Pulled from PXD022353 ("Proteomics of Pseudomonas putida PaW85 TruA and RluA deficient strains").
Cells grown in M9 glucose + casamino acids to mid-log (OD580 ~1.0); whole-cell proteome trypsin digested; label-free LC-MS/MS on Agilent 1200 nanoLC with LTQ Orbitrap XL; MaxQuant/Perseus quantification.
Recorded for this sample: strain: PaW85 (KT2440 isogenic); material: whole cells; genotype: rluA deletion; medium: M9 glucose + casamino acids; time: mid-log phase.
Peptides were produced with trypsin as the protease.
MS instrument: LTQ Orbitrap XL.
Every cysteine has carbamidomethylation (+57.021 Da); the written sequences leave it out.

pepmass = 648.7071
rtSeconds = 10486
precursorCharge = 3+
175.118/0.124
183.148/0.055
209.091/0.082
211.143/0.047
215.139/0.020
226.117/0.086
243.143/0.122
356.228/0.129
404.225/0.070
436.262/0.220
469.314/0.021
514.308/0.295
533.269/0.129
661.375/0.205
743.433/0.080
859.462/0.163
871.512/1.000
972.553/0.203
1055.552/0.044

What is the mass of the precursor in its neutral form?
Result 1943.099 Da; calc: (m/z − 1.00728) × 3.

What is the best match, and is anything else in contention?
NKILFENLTPLFPNKR (99%)

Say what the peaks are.
mz,ion
175.118,y1
183.148,int PL-28
211.143,int PL
215.139,int LT
226.117,b2-17
243.143,b2
356.228,b3
436.262,y7^2
469.314,b4
514.308,y4
661.375,y5
859.462,b7
871.512,y7
972.553,b8

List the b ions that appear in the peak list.
b2, b3, b4, b7 and b8.

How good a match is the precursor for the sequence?
The deviation from the calculated m/z of 648.7070 is +0.1 ppm.

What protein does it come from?
Transcription termination factor Rho (rho, Q88CG7), residues 129 to 144.